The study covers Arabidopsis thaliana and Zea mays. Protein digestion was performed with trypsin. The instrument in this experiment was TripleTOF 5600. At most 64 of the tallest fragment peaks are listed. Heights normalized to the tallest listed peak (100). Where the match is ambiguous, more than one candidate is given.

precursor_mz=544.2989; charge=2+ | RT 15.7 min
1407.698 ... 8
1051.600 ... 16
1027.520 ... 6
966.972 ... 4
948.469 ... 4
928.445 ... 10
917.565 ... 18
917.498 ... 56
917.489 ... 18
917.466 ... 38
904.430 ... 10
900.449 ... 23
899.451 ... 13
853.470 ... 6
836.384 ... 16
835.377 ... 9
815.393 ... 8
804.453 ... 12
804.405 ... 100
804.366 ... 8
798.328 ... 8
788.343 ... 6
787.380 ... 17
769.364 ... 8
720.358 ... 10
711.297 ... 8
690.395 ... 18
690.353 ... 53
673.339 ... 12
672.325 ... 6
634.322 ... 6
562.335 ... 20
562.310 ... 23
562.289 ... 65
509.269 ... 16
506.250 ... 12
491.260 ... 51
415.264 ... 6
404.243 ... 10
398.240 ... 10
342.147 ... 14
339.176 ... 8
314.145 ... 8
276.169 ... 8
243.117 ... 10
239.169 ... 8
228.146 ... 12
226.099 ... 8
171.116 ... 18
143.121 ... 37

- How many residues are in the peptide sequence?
  10 residues long.

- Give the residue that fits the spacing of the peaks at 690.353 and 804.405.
  The observed gap, 114.052, agrees with the residue mass of asparagine (N), 114.043.

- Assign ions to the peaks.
  276.169 -> y2 +TR, 491.260 -> y4 +SQ, 562.289 -> y5 +A, 690.353 -> y6 +Q, 804.405 -> y7 +N, 917.489 -> y8 +L, 171.116 -> b2 +AV, 398.240 -> b4 +LN, 673.339 -> y6-NH3, 787.380 -> y7-NH3, 899.451 -> y8-H2O, 900.449 -> y8-NH3, 509.269 -> b5-NH3, 143.121 -> a2, 314.145 -> internal NQA

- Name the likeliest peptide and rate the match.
  AVLNQASQTR (0.99)

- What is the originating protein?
  Hexosyltransferase (ZEAMMB73_Zm00001d035090, A0A1D6LEC8, Zea mays), residues 61 to 70 (not unique: other genes encoding it, 2).